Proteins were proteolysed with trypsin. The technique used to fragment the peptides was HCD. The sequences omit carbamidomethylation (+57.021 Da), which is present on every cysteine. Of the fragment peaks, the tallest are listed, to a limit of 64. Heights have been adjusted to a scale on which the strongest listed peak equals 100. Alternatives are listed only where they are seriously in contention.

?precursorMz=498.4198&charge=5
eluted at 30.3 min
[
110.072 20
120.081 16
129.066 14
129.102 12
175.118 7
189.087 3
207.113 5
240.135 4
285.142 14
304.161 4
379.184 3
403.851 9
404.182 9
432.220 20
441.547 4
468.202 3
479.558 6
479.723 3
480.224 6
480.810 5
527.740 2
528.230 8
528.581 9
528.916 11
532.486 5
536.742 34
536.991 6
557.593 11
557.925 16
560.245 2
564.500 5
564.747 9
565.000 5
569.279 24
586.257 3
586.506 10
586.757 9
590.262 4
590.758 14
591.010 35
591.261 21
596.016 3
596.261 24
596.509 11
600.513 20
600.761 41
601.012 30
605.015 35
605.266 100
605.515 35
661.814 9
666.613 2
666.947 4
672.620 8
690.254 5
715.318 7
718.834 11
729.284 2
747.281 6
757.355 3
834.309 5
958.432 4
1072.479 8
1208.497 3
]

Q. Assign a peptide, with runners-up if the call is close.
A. AGSEKDDDSFNLHNSNSTHQER, very high, 99%

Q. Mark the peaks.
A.
immonium H 110.07
immonium F 120.08
b2+ 129.07
y1+ 175.12
ST internal 189.09
y4++ 285.14
y2+ 304.16
y6++ 379.18
y10+++ 403.85
y10+++ iso1 404.18
y3+ 432.22
y11+++ 441.55
y12+++ 479.56
y8++ 479.72
y9-H2O++ 527.74
y9-NH3++ 528.23
y13+++ 528.58
y13+++ iso1 528.92
y9++ 536.74
y14+++ 557.59
y14+++ iso1 557.93
y4+ 569.28
y10-H2O++ 596.26
y10++ 605.27
y11++ 661.81
y17+++ 672.62
y18+++ 715.32
y12++ 718.83
y6+ 757.36
y8+ 958.43
y9+ 1072.48